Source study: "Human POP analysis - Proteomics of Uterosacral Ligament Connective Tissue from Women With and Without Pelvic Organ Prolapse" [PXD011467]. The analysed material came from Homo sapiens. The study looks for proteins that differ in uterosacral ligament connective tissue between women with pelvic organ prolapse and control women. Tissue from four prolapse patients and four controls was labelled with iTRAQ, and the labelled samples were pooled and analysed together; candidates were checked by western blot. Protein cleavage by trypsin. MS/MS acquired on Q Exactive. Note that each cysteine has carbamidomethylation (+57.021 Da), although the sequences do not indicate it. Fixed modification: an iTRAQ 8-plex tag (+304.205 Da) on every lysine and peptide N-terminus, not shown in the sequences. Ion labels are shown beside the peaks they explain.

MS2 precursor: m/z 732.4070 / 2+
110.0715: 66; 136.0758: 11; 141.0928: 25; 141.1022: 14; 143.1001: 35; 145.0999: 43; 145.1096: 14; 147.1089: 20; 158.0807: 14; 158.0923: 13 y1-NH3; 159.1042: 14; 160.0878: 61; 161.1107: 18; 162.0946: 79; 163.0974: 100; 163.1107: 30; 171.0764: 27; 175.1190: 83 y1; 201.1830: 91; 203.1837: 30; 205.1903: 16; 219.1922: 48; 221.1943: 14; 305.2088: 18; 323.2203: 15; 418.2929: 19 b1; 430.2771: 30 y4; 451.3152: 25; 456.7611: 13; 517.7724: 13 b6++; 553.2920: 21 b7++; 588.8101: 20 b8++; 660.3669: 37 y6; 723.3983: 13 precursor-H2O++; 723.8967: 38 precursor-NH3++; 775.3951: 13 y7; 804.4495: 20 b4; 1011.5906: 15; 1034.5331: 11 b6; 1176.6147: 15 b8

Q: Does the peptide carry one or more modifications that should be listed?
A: None.

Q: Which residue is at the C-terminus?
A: Arginine, i.e. R.

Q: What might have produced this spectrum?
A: LRDDTEAAIR
ID confidence: 99%
Lower-ranked matches: none in contention